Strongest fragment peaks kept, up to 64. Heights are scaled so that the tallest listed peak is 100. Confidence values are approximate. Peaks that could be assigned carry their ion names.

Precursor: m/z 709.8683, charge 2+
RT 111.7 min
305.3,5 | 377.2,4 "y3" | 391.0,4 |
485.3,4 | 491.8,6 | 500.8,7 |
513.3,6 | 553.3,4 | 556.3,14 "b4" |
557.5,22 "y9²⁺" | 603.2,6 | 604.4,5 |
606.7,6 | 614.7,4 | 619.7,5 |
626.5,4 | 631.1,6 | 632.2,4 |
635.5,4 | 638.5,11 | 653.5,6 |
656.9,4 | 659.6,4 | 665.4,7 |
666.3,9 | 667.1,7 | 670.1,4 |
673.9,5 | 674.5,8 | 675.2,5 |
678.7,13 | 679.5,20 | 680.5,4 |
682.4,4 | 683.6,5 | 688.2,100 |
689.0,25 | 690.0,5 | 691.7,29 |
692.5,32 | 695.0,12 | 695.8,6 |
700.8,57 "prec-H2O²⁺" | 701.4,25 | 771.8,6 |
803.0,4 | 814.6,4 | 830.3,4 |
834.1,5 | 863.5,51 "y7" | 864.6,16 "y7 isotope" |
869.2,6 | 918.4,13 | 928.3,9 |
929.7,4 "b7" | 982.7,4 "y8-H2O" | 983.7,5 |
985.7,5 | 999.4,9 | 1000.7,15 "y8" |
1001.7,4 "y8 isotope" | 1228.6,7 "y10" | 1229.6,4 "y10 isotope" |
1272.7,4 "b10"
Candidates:
* (+43.01)-FDIHPIYITEK 85%
Modifications: carbamylation on the N-terminus
Elemental formula: C67H99N15O19
Calculated monoisotopic mass: 1417.7242 Da
Error: -1.5 ppm
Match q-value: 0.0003
Observed mass: 1417.722 Da
Stretches of unproven order: P5-Y7, T9-E10

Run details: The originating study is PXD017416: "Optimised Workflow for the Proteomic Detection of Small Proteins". The sample originates from Bacillus subtilis subsp. subtilis str. 168. Sample details: strain: 168 trp+; material: cells; extract: Lys-C digest; method: LTQ Orbitrap Elite, CID. Ions fragmented via CID. MS2 resolution: low (0.5 m/z tolerance).